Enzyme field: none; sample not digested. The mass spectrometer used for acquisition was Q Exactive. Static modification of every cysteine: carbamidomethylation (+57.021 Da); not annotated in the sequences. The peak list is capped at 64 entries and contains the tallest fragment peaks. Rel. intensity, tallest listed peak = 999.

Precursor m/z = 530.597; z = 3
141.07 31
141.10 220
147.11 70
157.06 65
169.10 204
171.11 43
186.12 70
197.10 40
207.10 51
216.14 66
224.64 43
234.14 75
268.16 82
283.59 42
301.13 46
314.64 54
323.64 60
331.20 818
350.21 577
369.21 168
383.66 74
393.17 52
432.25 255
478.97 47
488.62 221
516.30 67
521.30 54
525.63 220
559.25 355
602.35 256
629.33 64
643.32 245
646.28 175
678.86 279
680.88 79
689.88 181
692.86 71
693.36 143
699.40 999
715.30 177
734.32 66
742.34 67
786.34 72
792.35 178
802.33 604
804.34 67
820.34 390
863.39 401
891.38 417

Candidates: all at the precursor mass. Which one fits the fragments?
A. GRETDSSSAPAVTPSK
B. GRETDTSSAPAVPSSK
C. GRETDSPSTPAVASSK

Candidate A.

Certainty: 99%
Peak identities: 699.40 [y7]; 331.20 [y3]; 802.33 [b8-H2O]; 350.21 [y7 2+]; 891.38 [b9]; 863.39 [a9]; 820.34 [b8]; 559.25 [b5]; 602.35 [y6]; 432.25 [y4]; 141.10 [internal AP-CO]; 169.10 [internal AP]; 792.35 [a8]; 715.30 [b7-H2O]; 646.28 [b6]; 369.21 [internal PAVT]; 268.16 [internal PAV]; 234.14 [y2]; 147.11 [y1]; 216.14 [y2-H2O]; 323.64 [b6 2+]; 314.64 [b6-H2O 2+]; 171.11 [internal AV]; 197.10 [b2-NH3]